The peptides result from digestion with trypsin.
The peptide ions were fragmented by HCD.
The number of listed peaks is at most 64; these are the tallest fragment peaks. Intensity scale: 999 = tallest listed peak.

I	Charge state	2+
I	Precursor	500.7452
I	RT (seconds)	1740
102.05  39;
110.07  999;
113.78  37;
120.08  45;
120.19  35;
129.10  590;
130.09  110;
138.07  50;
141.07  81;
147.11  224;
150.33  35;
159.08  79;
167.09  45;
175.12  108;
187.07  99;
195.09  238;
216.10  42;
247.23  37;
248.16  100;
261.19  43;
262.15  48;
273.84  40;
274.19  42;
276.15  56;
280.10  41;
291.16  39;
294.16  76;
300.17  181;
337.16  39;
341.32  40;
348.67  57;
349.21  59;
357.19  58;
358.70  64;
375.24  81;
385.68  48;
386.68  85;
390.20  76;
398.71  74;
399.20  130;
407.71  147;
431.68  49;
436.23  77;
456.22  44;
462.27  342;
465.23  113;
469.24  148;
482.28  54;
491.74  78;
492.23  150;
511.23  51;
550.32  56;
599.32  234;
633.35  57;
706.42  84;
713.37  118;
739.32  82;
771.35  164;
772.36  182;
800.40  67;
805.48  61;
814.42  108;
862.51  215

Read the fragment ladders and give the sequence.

The precursor is at m/z 500.7452, its charge is 2+, and its neutral mass is 999.476 Da.

y ladder, read from the C-terminal end, beginning with water plus a proton (19.018):
y1 175.12: +156.10 = R
y2 262.15: +87.03 = S
y3 375.24: +113.09 = L/I
y4 462.27: +87.03 = S
y5 599.32: +137.05 = H
y6 713.37: +114.05 = N
y7 814.42: +101.05 = T
The last y ion falls 186.06 short of MH+, which corresponds to a gap that could be W, or A + D, or E + G

Together the steps give {186.06}TNHSLSR, with each open stretch written as its mass. L is written for L/I.

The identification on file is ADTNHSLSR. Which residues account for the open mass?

186.06 Da is AD, whose residues add up to 186.064.
Peptide mass: 999.473 Da (calculated).

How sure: 99%
Interpreted peaks: 175.12 y1; 262.15 y2; 375.24 y3; 462.27 y4; 599.32 y5; 300.17 y5^2; 713.37 y6; 357.19 y6^2; 814.42 y7; 407.71 y7^2; 465.23 y8^2; 187.07 b2; 291.16 y5-H2O^2; 348.67 y6-NH3^2; 398.71 y7-H2O^2; 399.20 y7-NH3^2; 456.22 y8-H2O^2; 159.08 a2; 491.74 precursor-H2O^2; 492.23 precursor-NH3^2; 216.10 internal TN; 110.07 imm H